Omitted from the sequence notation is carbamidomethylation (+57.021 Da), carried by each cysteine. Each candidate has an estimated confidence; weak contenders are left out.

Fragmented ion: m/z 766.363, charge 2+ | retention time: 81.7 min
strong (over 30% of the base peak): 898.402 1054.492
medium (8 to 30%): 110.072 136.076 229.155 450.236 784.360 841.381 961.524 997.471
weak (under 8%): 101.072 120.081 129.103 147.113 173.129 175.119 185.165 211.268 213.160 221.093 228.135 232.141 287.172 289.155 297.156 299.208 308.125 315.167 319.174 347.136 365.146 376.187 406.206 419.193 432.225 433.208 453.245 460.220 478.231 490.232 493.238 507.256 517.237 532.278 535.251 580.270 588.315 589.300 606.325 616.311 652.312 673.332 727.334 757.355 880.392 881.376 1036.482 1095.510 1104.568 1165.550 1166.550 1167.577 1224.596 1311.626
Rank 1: YGSGLGVGGGFSSSSGR (very strong)
Monoisotopic mass: 1530.7063 Da; Measured neutral mass: 1530.711 Da; Order not shown by the fragments: Y1-G2
Ion assignments:
m/z 120.081: immonium F
m/z 136.076: immonium Y
m/z 175.119: y1+
m/z 221.093: b2+
m/z 228.135: internal GLG
m/z 232.141: y2+
m/z 308.125: b3+
m/z 315.167: internal GSGL
m/z 319.174: y3+
m/z 347.136: b4-H2O+
m/z 365.146: b4+
m/z 406.206: y4+
m/z 450.236: a5+
m/z 460.220: b5-H2O+
m/z 478.231: b5+
m/z 490.232: y11-H2O++
m/z 493.238: y5+
m/z 507.256: a6+
m/z 517.237: b6-H2O+
m/z 535.251: b6+
m/z 580.270: y6+
m/z 616.311: b7-H2O+
m/z 673.332: b8-H2O+
m/z 727.334: y7+
m/z 757.355: precursor-H2O++
m/z 784.360: y8+
m/z 841.381: y9+
m/z 880.392: y10-H2O+
m/z 881.376: y10-NH3+
m/z 898.402: y10+
m/z 997.471: y11+
m/z 1036.482: y12-H2O+
m/z 1054.492: y12+
m/z 1167.577: y13+
m/z 1224.596: y14+
m/z 1311.626: y15+

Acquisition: Organism: Homo sapiens. Experimental condition: material: stimulated saliva; extract: LysC and trypsin digest; method: nano-LC C18 reversed phase, Q Exactive HF, top12 DDA HCD. Fragmentation technique: HCD.